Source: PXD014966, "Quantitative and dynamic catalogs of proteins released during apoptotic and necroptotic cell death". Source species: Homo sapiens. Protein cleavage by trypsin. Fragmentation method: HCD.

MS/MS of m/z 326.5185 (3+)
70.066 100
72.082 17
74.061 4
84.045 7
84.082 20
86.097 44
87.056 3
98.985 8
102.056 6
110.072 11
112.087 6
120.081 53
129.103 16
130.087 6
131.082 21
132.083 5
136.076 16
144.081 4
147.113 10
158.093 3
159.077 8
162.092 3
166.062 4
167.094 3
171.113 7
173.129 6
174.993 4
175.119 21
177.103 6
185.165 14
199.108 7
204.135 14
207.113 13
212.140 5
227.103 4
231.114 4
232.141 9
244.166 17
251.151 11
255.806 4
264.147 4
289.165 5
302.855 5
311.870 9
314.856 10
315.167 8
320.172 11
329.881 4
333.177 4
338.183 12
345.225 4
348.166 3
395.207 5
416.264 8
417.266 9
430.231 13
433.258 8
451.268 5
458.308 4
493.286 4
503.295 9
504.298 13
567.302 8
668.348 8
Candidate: IHSLPPEGK (confidence 99%)
Formula: C44H72N12O13
Intensity explained: 46%
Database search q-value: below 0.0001
Measured neutral mass: 976.534 Da
Order not fixed by the main ion series: I1-H2
Fragment annotation: 70.066: imm P, 86.097: imm L/I, 84.082: imm K-17, 129.103: y1-18, 204.135: y2, 430.231: y4, 338.183: b3, 251.151: b2, 110.072: imm H, 320.172: b3-18, 147.113: y1, 433.258: b4-18, 315.167: y3-18, 84.045: imm E-18, 130.087: y1-17, 102.056: imm E, 451.268: b4, 74.061: y1(2+), 264.147: y5(2+), 333.177: y3, 167.094: y3(2+)